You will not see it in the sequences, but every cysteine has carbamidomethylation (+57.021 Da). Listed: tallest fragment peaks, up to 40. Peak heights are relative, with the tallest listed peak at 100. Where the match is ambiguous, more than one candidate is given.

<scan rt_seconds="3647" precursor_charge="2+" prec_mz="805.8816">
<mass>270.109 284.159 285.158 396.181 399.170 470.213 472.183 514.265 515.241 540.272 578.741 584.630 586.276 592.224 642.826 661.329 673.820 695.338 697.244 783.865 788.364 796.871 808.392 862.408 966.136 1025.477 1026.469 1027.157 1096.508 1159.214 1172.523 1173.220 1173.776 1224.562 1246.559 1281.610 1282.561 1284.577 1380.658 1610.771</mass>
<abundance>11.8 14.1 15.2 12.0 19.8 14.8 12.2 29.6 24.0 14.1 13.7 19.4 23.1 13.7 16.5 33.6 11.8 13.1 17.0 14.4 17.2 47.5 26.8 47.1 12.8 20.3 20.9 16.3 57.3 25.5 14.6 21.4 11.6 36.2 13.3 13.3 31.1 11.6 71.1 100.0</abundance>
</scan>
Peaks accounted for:
ion	m/z
y4	514.265
y5 +F	661.329
y7 +NS	862.408
y8 +Y	1025.477
y9 +A	1096.508
y10 +Q	1224.562
y11 +G	1281.610
y12 +V	1380.658
b5	515.241
b6 +A	586.276
p-H2O(2+)	796.871
Potential peptides:
1. TQ[+0.9840]VGQAYNSFYGFK | 0.90
2. TQVGQ[+0.9840]AYNSFYGFK | 0.05
Same sequence; the site is what is uncertain.
Modified residues: deamidation on Q2
Precursor error: +4.6 ppm
Backbone bonds with an ion: 8 of 13
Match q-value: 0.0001
Neutral mass: 1609.749 Da
Residues whose order the peaks leave open: T1-Q2, N8-S9, Y11-K14

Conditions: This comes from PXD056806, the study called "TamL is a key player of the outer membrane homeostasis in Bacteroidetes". organism=Flavobacterium johnsoniae. Experimental condition: medium: CYE medium. Cleaved with trypsin. Note that the instrument was timsTOF Pro.